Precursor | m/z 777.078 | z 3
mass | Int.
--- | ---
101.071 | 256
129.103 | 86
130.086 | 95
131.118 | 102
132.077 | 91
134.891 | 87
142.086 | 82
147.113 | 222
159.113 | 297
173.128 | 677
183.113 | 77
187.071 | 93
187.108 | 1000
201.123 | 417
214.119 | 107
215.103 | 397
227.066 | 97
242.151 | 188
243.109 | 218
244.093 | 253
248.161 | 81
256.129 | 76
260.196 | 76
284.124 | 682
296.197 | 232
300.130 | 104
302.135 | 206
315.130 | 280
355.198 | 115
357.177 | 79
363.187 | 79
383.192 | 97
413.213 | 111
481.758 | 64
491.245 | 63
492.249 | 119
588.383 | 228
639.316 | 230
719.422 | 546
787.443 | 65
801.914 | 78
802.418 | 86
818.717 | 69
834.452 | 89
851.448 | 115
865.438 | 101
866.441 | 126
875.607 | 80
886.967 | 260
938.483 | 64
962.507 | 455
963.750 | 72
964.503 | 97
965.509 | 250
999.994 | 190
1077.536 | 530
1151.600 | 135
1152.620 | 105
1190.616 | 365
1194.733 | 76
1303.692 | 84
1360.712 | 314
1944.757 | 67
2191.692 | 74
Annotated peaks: {"147.11": "y1", "260.20": "y2", "588.38": "y5", "719.42": "y6", "834.45": "y7", "962.51": "y8", "481.76": "y8++", "1077.54": "y9", "1190.62": "y10", "1303.69": "y11", "1360.71": "y12", "801.91": "y14++", "851.45": "y15++", "886.97": "y16++", "201.12": "b2", "129.10": "y1-H2O", "130.09": "y1-NH3", "999.99": "y18-NH3++", "183.11": "b2-H2O", "296.20": "b3-H2O", "173.13": "a2", "187.07": "internal DA", "214.12": "internal VN", "242.15": "internal LQ", "243.11": "internal NQ", "244.09": "internal QD", "300.13": "internal NQG", "315.13": "internal QDA", "357.18": "internal LQD", "413.21": "internal AVNQ", "101.07": "imm Q", "802.42": "y14++ isotope"}
Assignment: LSLQDAVNQGLIDQDMATRLK (confidence 99%)
PTMs: none
Monoisotopic mass: 2328.2107 Da
Bond coverage: 14 of 20
Protein: Desmoplakin (Dsp, E9Q557)
Organism: Mus musculus

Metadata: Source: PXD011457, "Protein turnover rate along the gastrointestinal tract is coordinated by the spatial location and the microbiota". This one is from Mus musculus. Digestion of the proteins employed trypsin. Spectra were acquired by HCD fragmentation.